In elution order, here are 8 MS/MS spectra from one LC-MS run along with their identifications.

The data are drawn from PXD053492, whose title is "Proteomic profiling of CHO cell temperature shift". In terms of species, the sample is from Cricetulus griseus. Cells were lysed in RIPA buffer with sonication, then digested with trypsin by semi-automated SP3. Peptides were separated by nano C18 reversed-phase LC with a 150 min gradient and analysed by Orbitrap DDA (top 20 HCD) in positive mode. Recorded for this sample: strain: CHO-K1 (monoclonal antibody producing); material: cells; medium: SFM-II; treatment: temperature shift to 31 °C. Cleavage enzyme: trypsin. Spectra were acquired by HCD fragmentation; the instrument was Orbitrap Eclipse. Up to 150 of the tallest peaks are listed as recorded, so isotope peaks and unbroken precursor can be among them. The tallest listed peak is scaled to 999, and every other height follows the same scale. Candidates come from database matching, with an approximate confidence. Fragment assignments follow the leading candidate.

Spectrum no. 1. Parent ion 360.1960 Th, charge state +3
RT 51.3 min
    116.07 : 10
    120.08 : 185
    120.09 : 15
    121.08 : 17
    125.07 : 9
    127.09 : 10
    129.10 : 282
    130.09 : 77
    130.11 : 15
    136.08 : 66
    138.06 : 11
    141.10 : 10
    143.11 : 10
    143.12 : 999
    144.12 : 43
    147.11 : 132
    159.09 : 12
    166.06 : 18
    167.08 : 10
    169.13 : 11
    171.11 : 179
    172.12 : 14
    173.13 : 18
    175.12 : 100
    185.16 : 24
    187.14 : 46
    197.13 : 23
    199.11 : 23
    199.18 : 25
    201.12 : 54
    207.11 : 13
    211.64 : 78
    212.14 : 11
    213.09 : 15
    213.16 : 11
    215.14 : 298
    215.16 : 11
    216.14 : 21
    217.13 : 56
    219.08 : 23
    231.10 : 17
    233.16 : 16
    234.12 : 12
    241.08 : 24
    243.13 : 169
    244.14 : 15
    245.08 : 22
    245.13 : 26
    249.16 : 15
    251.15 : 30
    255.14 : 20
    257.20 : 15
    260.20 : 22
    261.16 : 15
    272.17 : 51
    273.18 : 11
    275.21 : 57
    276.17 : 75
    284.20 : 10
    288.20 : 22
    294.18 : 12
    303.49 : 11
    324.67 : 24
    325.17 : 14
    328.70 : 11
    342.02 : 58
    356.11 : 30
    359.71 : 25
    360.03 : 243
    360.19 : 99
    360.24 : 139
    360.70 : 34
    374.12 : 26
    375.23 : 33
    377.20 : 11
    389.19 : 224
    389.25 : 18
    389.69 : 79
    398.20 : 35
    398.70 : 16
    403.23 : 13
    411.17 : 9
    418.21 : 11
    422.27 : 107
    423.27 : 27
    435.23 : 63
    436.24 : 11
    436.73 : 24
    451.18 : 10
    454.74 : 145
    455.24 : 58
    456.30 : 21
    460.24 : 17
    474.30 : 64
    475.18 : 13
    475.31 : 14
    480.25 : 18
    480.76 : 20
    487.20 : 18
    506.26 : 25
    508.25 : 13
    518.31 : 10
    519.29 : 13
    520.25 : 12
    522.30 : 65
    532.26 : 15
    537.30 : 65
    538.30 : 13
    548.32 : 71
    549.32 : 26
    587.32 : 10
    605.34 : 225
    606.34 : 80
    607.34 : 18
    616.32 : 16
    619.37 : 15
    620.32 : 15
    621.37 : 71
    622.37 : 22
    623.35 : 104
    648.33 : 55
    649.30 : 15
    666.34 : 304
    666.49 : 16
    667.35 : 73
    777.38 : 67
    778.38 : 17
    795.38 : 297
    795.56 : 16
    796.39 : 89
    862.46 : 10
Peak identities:
- 120.08: imm F
- 121.08: imm F 13C
- 129.10: y1-H2O
- 130.09: y1-NH3
- 130.11: y1-H2O 13C
- 143.12: a2
- 144.12: a2 13C
- 147.11: y1
- 171.11: b2
- 172.12: b2 13C
- 211.64: y3++
- 215.14: internal LE-CO
- 216.14: internal LE-CO 13C
- 243.13: internal LE
- 244.14: internal LE 13C
- 245.08: internal ED
- 257.20: y2-H2O
- 275.21: y2
- 276.17: internal FK
- 284.20: b3
- 303.49: y7+++
- 324.67: y5-H2O++
- 389.19: y6-H2O++
- 389.69: y6-H2O++ 13C
- 398.20: y6++
- 398.70: y6++ 13C
- 422.27: y3
- 454.74: y7++
- 455.24: y7++ 13C
- 487.20: internal LEED
- 519.29: y4-H2O
- 537.30: y4
- 538.30: y4 13C
- 648.33: y5-H2O
- 666.34: y5
- 667.35: y5 13C
- 777.38: y6-H2O
- 778.38: y6-H2O 13C
- 795.38: y6
- 796.39: y6 13C
Candidate sequences:
1. GLLEEDFKK	firm, 99%

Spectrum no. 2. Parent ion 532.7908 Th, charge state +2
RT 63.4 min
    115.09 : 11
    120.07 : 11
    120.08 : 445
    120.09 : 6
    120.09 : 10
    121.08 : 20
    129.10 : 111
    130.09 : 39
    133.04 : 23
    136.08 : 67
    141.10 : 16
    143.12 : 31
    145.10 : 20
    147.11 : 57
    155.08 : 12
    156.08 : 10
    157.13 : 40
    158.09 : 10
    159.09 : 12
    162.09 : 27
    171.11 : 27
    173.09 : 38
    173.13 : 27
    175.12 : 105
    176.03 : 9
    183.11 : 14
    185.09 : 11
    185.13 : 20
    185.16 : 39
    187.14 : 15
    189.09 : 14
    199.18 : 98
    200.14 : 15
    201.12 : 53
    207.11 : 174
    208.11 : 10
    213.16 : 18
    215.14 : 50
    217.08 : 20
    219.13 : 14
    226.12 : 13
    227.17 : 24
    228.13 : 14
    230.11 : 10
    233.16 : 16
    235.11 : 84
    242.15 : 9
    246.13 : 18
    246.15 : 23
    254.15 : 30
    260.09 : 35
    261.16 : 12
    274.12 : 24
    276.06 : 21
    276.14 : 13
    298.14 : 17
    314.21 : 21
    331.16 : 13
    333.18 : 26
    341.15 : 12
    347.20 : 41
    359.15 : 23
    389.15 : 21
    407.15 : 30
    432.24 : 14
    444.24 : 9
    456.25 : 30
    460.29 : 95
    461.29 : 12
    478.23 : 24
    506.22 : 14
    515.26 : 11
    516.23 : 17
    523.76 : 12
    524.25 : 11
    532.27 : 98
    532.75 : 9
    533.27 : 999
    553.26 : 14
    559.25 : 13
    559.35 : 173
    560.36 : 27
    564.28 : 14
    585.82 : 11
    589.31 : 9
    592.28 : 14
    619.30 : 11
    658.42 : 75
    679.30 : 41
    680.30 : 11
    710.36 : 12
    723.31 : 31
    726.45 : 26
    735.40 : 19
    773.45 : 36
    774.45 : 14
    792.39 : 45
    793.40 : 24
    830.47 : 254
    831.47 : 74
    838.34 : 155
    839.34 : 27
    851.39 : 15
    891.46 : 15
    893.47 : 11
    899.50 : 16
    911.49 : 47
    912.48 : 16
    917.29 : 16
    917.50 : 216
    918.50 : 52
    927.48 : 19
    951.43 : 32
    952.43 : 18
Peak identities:
- 120.08: imm F
- 121.08: imm F 13C
- 145.10: internal TA-CO
- 155.08: internal TA-H2O
- 158.09: y1-NH3
- 173.09: internal TA
- 175.12: y1
- 185.16: internal VL-CO
- 187.14: internal LT-CO
- 207.11: a2
- 213.16: internal VL
- 215.14: internal LT
- 235.11: b2
- 246.15: y2
- 260.09: internal SGD
- 274.12: b3-H2O
- 314.21: internal VLT
- 347.20: y3
- 359.15: internal SGDV
- 389.15: b4-H2O
- 407.15: b4
- 460.29: y4
- 461.29: y4 13C
- 478.23: a5
- 506.22: b5
- 559.35: y5
- 560.36: y5 13C
- 658.42: y6
- 773.45: y7
- 774.45: y7 13C
- 830.47: y8
- 831.47: y8 13C
- 899.50: y9-H2O
- 917.50: y9
- 918.50: y9 13C
Candidate sequences:
1. FSGDVVLTAR	firm, 99%

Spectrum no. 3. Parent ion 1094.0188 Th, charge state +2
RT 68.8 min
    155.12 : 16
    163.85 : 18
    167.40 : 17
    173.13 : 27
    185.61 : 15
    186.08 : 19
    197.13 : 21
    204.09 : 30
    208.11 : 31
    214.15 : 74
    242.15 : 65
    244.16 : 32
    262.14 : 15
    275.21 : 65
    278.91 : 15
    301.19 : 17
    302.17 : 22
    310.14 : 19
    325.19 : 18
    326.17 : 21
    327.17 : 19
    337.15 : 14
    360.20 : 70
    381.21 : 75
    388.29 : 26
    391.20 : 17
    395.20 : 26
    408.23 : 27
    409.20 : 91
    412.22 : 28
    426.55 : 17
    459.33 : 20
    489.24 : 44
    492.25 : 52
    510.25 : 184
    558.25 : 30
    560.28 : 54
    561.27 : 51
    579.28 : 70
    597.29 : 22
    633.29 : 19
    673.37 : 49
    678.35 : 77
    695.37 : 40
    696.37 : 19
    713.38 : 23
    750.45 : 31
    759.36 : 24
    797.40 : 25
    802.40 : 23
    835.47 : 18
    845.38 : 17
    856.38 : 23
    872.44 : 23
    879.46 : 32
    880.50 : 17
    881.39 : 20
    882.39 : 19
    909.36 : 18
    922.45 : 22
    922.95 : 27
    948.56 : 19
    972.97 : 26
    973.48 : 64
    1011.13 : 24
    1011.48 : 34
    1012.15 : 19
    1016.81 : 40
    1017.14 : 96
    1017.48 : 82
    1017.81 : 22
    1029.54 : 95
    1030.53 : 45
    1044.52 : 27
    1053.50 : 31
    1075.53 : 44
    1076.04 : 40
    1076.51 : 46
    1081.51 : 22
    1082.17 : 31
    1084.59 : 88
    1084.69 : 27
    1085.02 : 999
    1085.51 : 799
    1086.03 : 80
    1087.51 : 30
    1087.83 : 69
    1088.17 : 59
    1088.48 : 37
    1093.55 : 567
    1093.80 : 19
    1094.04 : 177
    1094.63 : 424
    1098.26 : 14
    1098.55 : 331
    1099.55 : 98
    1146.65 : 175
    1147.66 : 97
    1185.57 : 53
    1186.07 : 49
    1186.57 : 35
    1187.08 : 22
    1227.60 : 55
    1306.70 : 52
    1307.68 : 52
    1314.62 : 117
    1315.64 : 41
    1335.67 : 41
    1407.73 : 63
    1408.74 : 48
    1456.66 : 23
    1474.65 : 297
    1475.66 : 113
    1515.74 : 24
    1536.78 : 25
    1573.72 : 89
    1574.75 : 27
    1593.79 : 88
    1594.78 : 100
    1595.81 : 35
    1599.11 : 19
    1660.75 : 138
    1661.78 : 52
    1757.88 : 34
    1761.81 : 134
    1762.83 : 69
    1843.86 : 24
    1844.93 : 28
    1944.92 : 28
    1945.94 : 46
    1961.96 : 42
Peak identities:
- 208.11: b2-H2O
- 302.17: internal TVT
- 310.14: b3-NH3
- 327.17: b3
- 360.20: y3
- 408.23: b4-H2O
- 409.20: b4-NH3
- 489.24: y4
- 510.25: b5-NH3
- 560.28: y5
- 597.29: b6-NH3
- 673.37: y6
- 695.37: b7-H2O
- 696.37: b7-H2O 13C
- 713.38: b7
- 802.40: y7
- 856.38: b8-NH3
- 881.39: y16++
- 1081.51: y10-NH3
- 1085.02: prec-H2O++
- 1098.55: y10
- 1099.55: y10 13C
- 1227.60: y11
- 1314.62: y12
- 1456.66: y13-H2O
- 1474.65: y13
- 1475.66: y13 13C
- 1573.72: y14
- 1660.75: y15
- 1761.81: y16
- 1762.83: y16 13C
- 1843.86: y17-NH3
- 1944.92: y18-NH3
- 1961.96: y18
Candidate sequences:
1. QPTVTSVC(cam)SEPAQELAEGQR	firm, 99%

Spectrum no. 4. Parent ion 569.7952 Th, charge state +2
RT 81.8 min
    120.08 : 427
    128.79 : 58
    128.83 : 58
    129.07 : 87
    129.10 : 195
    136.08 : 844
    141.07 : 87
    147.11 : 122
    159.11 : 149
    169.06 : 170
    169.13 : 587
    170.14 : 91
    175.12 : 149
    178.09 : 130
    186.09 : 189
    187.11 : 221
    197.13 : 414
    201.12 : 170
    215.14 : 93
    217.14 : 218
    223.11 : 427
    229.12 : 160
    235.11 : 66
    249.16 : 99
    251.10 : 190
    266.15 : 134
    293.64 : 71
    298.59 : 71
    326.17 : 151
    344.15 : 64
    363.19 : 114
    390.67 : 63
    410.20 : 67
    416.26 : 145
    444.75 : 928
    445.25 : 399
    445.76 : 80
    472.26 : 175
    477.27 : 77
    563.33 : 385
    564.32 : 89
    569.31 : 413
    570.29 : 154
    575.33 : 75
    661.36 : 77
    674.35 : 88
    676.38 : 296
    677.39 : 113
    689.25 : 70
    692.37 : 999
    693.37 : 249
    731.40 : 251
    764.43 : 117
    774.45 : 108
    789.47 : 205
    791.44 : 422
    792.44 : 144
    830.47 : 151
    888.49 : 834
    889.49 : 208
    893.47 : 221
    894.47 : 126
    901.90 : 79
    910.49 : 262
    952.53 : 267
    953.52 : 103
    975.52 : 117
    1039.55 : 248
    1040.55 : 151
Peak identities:
- 120.08: imm F
- 136.08: imm Y
- 169.13: internal PV-CO
- 170.14: internal PV-CO 13C
- 175.12: y1
- 197.13: internal PV
- 201.12: internal VE-CO
- 223.11: a2
- 229.12: internal VE
- 251.10: b2
- 326.17: internal PVE
- 416.26: y3
- 444.75: y7++
- 445.25: y7++ 13C
- 445.76: y7++ 13C2
- 563.33: y4
- 692.37: y5
- 693.37: y5 13C
- 791.44: y6
- 888.49: y7
- 889.49: y7 13C
- 975.52: y8
Candidate sequences:
1. YSPVEFLQR	firm, 99%

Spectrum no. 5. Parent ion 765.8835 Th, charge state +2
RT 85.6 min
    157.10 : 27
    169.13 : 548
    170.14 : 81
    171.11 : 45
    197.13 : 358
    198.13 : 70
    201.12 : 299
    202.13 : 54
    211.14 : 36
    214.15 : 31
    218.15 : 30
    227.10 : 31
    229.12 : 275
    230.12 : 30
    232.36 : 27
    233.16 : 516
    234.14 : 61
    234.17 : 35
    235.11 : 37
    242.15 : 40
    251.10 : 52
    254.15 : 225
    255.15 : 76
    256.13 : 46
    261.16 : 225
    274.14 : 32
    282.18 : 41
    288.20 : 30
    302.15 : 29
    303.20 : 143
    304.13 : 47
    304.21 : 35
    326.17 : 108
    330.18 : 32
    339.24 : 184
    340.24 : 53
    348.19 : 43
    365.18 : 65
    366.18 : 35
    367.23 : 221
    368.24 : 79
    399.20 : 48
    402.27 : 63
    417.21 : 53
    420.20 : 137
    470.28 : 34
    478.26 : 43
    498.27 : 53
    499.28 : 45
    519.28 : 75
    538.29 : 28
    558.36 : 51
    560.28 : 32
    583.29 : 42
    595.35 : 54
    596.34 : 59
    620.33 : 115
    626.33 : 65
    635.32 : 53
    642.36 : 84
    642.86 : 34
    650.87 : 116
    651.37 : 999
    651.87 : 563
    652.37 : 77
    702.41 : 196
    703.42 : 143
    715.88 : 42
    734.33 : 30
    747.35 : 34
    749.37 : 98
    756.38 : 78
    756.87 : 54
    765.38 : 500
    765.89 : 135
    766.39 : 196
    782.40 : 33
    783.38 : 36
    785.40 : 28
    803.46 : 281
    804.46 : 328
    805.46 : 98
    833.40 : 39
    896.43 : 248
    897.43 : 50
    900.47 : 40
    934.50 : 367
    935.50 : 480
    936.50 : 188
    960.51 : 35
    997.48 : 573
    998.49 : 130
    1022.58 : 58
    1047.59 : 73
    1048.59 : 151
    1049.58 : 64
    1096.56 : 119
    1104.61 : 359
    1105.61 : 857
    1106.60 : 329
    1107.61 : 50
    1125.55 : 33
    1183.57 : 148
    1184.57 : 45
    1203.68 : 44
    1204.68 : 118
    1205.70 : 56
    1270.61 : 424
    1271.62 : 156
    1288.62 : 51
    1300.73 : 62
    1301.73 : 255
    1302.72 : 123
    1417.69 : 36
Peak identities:
- 233.16: a2
- 234.14: y2
- 256.13: internal SSV-H2O
- 261.16: b2
- 274.14: internal SSV
- 330.18: b3-H2O
- 348.19: b3
- 417.21: b4-H2O
- 420.20: y4
- 519.28: y5
- 583.29: y11-H2O++
- 620.33: y6
- 749.37: y7
- 782.40: b7
- 896.43: y8
- 897.43: y8 13C
- 997.48: y9
- 1096.56: y10
- 1183.57: y11
- 1184.57: y11 13C
- 1270.61: y12
- 1271.62: y12 13C
- 1417.69: y13
Candidate sequences:
1. LFSSVTFETVGESK	firm, 99%
Apparently also in the isolation window: VEPVGLMTGSGVVGVK (2+), giving b2 229.12, y3 303.20, b3 326.17, y4 402.27, y6 558.36, b6 595.35, y8 702.41, y9 803.46, y10 934.50, y11 1047.59, y12 1104.61, y13 1203.68, y14 1300.73

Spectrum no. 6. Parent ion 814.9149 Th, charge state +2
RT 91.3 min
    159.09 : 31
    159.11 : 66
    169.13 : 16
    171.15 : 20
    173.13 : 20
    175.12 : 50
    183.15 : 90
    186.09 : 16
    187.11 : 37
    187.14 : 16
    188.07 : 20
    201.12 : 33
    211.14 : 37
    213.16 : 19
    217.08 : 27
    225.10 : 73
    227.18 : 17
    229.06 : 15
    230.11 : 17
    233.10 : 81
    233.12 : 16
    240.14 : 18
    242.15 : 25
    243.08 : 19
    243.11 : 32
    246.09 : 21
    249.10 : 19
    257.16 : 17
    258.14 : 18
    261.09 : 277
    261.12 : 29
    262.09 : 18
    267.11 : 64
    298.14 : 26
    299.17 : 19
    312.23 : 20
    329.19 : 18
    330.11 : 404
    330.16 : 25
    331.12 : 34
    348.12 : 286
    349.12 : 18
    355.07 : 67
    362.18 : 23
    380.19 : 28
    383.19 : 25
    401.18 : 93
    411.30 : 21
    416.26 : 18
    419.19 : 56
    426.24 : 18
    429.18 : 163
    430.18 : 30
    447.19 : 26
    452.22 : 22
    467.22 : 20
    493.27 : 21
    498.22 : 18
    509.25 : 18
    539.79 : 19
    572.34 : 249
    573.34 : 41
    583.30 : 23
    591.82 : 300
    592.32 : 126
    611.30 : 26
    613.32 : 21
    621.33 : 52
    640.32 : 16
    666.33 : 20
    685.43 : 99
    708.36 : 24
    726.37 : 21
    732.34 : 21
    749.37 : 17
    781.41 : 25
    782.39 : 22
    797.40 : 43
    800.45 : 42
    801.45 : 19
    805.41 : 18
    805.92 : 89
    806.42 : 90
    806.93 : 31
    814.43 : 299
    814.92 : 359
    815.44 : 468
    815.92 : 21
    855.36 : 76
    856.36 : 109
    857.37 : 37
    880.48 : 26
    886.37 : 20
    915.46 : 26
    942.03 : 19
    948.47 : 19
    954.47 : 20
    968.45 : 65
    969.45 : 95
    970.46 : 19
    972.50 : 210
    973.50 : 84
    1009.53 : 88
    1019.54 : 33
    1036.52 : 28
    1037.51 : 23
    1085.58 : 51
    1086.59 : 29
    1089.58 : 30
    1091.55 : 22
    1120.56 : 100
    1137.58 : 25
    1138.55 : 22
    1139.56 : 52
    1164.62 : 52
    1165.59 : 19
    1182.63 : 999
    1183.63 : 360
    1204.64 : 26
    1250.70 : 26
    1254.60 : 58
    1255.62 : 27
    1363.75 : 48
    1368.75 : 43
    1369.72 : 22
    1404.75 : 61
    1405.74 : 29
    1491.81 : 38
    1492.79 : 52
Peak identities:
- 159.11: internal SV-CO
- 173.13: internal SL-CO
- 183.15: internal PL-CO
- 187.11: internal SV
- 201.12: internal SL
- 211.14: internal PL
- 217.08: internal ES
- 233.10: a2
- 242.15: internal LQ
- 243.08: b2-H2O
- 257.16: y2-H2O
- 258.14: y2-NH3
- 261.09: b2
- 330.11: b3-H2O
- 331.12: b3-H2O 13C
- 348.12: b3
- 349.12: b3 13C
- 383.19: internal PLGD
- 429.18: b4-H2O
- 430.18: b4-H2O 13C
- 498.22: internal PLGDD
- 572.34: y5
- 573.34: y5 13C
- 583.30: y11-NH3++
- 591.82: y11++
- 592.32: y11++ 13C
- 611.30: internal PLGDDL
- 800.45: y7
- 801.45: y7 13C
- 972.50: y9
- 973.50: y9 13C
- 1085.58: y10
- 1086.59: y10 13C
- 1164.62: y11-H2O
- 1182.63: y11
- 1183.63: y11 13C
Candidate sequences:
1. MESVPLGDDLPSLQK	firm, 99%
Apparently also in the isolation window: HELLQPFNVLYEK (2+), giving b2 267.11, b3 380.19, b4 493.27, b5 621.33, y8 1009.53, y12 1492.79

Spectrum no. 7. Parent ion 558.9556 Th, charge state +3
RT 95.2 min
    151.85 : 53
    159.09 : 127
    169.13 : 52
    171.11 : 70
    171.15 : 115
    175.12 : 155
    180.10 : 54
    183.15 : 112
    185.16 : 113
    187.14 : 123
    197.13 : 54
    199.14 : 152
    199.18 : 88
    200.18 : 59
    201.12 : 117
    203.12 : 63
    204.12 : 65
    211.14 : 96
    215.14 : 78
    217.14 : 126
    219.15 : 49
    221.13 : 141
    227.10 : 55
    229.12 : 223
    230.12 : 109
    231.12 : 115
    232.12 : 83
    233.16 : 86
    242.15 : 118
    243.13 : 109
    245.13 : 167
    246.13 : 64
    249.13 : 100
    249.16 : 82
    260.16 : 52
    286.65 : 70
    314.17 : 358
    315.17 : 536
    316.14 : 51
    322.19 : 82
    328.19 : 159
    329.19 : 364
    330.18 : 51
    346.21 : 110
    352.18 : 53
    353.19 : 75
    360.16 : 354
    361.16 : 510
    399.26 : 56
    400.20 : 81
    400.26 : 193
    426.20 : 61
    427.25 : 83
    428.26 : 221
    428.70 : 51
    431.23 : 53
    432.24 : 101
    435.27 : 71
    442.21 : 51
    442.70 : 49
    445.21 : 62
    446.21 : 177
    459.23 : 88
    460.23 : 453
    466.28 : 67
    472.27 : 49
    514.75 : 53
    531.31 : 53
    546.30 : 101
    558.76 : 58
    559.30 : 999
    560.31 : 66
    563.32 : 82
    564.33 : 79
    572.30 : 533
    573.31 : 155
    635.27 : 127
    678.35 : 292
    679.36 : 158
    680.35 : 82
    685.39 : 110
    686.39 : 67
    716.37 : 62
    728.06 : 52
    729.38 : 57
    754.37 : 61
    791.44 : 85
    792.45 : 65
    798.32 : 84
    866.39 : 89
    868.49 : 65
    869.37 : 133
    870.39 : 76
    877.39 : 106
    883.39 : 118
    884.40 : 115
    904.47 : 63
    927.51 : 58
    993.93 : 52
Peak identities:
- 249.16: a2
- 286.65: y5++
- 346.21: y3
- 572.30: y5
- 635.27: b6
- 685.39: y6
- 686.39: y6 13C
- 877.39: b8
- 927.51: y8
Candidate sequences:
1. IYGADDIELLPEAQK	good, 90%

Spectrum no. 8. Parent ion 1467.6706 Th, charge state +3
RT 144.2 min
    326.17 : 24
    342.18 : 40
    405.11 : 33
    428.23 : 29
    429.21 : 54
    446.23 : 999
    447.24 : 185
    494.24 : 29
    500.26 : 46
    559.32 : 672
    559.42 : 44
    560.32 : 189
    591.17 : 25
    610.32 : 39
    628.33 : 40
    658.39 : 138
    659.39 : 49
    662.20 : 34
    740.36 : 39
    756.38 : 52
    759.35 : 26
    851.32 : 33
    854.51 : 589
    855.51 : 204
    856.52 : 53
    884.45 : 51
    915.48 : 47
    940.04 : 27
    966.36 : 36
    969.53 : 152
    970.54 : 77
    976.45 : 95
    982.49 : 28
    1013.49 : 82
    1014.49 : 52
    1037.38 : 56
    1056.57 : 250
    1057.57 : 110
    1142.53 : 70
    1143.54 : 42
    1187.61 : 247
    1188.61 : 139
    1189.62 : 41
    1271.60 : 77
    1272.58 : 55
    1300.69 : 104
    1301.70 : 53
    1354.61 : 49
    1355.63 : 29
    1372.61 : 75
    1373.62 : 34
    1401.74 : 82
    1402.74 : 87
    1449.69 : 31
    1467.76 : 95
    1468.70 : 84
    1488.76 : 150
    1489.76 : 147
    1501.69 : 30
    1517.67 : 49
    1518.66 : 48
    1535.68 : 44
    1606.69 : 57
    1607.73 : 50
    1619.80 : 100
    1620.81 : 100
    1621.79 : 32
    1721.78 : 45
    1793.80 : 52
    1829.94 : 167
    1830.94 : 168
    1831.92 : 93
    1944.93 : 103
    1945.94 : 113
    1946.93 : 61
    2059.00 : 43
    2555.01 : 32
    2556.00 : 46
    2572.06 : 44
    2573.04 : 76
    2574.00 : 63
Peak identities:
- 326.17: internal LDP
- 342.18: internal PIM
- 405.11: internal C(cam)DE
- 428.23: y4-H2O
- 429.21: y4-NH3
- 446.23: y4
- 447.24: y4 13C
- 500.26: b5
- 559.32: y5
- 560.32: y5 13C
- 610.32: b6-H2O
- 628.33: b6
- 658.39: y6
- 659.39: y6 13C
- 756.38: b7
- 854.51: y8
- 855.51: y8 13C
- 884.45: b8
- 915.48: y17++
- 969.53: y9
- 970.54: y9 13C
- 1013.49: b9
- 1014.49: b9 13C
- 1056.57: y10
- 1057.57: y10 13C
- 1142.53: b10
- 1143.54: b10 13C
- 1187.61: y11
- 1188.61: y11 13C
- 1189.62: y11 13C2
- 1271.60: b11
- 1300.69: y12
- 1354.61: b12-H2O
- 1372.61: b12
- 1373.62: b12 13C
- 1401.74: y13
- 1402.74: y13 13C
- 1488.76: y14
- 1489.76: y14 13C
- 1517.67: b13-H2O
- 1518.66: b13-H2O 13C
- 1535.68: b13
- 1619.80: y15
- 1620.81: y15 13C
- 1721.78: b15
- 1829.94: y17
- 1830.94: y17 13C
- 1944.93: y18
- 1945.94: y18 13C
- 1946.93: y18 13C2
- 2555.01: b22-NH3
- 2556.00: b22-NH3 13C
- 2572.06: b22
Candidate sequences:
1. SLADLQQQEEETYADAC(cam)DEFLDPIMSTLMSDPVVLPSSR	firm, 99%